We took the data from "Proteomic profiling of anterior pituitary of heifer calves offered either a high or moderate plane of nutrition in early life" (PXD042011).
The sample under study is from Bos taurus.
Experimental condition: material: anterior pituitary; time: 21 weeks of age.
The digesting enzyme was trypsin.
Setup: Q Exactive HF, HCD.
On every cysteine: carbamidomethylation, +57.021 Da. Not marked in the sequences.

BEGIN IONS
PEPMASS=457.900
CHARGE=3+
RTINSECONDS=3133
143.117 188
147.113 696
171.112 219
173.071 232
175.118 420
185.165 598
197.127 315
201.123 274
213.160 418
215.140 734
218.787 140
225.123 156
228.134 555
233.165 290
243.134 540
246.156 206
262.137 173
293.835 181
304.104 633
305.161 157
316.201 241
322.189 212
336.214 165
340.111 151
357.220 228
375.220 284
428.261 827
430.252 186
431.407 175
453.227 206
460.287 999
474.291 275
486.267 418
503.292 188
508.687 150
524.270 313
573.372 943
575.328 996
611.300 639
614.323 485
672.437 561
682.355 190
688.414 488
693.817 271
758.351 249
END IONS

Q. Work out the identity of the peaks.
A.
| m/z | ion |
|---|---|
| 611.300 | y5 |
| 614.323 | b5 |
| 175.118 | y1 |
| 486.267 | b4 |
| 524.270 | y4 |
| 758.351 | y6 |
| 357.220 | b3 |
| 322.189 | y2 |
| 453.227 | y3 |
| 305.161 | y2-17 |

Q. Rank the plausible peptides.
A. RISEQFSAMFR - 99%
Likely interfering peptide: AGVIFPVGR/2 at m/z 458.27, with b3 228.134, y4 428.261, y5 575.328, y6 688.414